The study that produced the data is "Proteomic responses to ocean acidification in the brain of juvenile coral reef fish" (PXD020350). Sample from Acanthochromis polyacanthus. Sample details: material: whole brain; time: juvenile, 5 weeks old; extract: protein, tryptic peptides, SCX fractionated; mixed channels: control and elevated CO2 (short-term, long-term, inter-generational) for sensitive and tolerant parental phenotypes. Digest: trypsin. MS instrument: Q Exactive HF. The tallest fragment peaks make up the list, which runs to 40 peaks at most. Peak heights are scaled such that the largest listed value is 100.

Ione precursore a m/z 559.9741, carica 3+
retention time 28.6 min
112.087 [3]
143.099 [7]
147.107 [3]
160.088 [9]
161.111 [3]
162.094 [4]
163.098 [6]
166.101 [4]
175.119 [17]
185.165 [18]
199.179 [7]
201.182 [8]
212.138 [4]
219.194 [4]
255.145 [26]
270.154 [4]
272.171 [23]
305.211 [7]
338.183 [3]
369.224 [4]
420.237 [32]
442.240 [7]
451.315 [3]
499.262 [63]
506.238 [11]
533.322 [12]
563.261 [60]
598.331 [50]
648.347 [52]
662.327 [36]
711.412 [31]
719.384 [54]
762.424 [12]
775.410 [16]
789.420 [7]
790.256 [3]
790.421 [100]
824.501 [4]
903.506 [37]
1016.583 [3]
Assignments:
175.12	y1
272.17	y2
506.24	y4
563.26	y5
662.33	y6
775.41	y7
420.24	b1
533.32	b2
648.35	b3
719.38	b4
790.42	b5
903.51	b6
1016.58	b7
255.15	y2-17
442.24	y4-64
499.26	y5-64
598.33	y6-64
711.41	y7-64
824.50	y8-64
762.42	a5
112.09	immonium R-17
305.21	intact tag
Leading candidate: (itraq8)-DIDAAILVGSM(ox)PR
Assignment confidence: leaning
Close rivals: (itraq8)-DLDAAILVGSM(ox)PR - doubtful